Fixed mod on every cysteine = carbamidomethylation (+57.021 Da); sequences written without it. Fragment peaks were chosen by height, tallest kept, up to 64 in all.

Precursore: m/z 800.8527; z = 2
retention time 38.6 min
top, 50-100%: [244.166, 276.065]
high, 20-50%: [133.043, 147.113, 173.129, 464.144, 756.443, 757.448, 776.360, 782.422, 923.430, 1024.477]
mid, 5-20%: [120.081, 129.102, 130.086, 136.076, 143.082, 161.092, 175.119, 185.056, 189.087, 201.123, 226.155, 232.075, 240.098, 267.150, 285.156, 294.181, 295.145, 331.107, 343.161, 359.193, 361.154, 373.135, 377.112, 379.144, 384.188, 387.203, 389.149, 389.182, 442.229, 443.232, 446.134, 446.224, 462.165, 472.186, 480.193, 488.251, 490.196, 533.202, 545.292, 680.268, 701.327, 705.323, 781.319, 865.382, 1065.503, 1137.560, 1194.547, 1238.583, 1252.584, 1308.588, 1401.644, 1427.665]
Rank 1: STCDITFACVSDPK
Confidence: 99%
PTMs: only the fixed ones; Backbone bonds with an ion: 12 of 13; From protein: Cytokine-like nuclear factor N-PAC (GLYR1, Q49A26)
Peak labels:
147.113 y1 +K
244.166 y2 +P
359.193 y3 +D
446.224 y4 +S
545.292 y5 +V
705.323 y6 +C
776.360 y7 +A
923.430 y8 +F
1024.477 y9 +T
1137.560 y10 +I
1252.584 y11 +D
189.087 b2 +ST
464.144 b4 +CD
129.102 y1-18
130.086 y1-17
226.155 y2-18
331.107 b3-18
446.134 b4-18
161.092 a2
232.075 int AC
276.065 int CD
377.112 int TCD
379.144 int FAC
389.149 int CDI
462.165 int CVSD
480.193 int TFAC
490.196 int TCDI
120.081 imm(F)
133.043 imm(C(cam))

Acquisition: The sample was taken from Homo sapiens. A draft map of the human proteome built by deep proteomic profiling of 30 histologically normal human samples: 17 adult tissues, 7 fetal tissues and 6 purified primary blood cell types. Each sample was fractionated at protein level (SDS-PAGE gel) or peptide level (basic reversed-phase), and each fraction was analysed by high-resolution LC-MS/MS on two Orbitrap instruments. Experimental condition: clinical group: histologically normal; time: adult; material: monocytes; extract: basic reversed-phase peptide fractionation; method: basic reversed-phase fractionation, LTQ Orbitrap Elite; fraction: 17. Fragmented by HCD.